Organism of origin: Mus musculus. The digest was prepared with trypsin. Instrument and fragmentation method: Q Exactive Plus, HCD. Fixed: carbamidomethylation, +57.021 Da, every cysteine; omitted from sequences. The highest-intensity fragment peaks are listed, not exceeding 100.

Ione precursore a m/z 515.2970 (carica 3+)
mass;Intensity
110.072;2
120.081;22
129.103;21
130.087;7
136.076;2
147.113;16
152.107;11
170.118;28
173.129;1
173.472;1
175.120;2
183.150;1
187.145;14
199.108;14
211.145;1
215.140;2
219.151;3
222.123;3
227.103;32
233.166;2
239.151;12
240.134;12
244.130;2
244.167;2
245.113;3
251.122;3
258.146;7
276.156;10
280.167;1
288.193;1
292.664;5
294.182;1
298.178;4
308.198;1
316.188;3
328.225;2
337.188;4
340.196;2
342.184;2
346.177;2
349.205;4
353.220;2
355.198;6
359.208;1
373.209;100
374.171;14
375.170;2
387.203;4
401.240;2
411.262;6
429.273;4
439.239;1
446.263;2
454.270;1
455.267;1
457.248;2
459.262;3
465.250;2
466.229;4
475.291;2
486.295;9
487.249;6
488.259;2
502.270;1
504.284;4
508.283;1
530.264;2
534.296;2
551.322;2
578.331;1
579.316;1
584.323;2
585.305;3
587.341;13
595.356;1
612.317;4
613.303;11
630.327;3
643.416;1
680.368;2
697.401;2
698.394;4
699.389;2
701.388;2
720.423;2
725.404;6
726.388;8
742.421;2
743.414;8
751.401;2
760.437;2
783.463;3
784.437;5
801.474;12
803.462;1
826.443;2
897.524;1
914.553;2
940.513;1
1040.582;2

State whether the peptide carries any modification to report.
Yes: hydroxyisobutyrylation on K7.

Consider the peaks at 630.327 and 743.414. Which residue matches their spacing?
The gap comes to 113.087. The residue that fits is leucine or isoleucine (L/I), residue mass 113.084.

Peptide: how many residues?
12 residues.

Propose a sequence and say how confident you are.
QKPEFLK(+86.04)TIPEK
Confidence in the match: 0.90

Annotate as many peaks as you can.
120.08 (F immonium), 129.10 (y1-H2O), 130.09 (y1-NH3), 147.11 (y1), 183.15 (internal-IP-CO), 187.15 (internal-TI-CO), 199.11 (internal-PE-CO), 211.15 (internal-IP), 215.14 (internal-TI), 227.10 (internal-PE), 239.15 (b2-H2O), 240.13 (b2-NH3), 258.15 (y2-H2O), 276.16 (y2), 288.19 (internal-K(+86.04)T-CO), 298.18 (internal-K(+86.04)T-H2O), 316.19 (internal-K(+86.04)T), 328.23 (internal-LK(+86.04)), 337.19 (b3-NH3), 355.20 (y3-H2O), 373.21 (y3), 374.17 (internal-PEF), 401.24 (y6²⁺), 411.26 (internal-LK(+86.04)T-H2O), 429.27 (internal-LK(+86.04)T), 465.25 (b4-H2O), 466.23 (b4-NH3), 475.29 (internal-FLK(+86.04)), 486.30 (y4), 502.27 (internal-KPEF), 587.34 (y5), 612.32 (b5-H2O), 613.30 (b5-NH3), 630.33 (b5), 699.39 (b11²⁺), 701.39 (internal-PEFLK(+86.04)), 725.40 (b6-H2O), 726.39 (b6-NH3), 743.41 (b6), 783.46 (y6-H2O), 801.47 (y6), 897.52 (y7-NH3), 914.55 (y7), 940.51 (b7-NH3), 1040.58 (b8-H2O)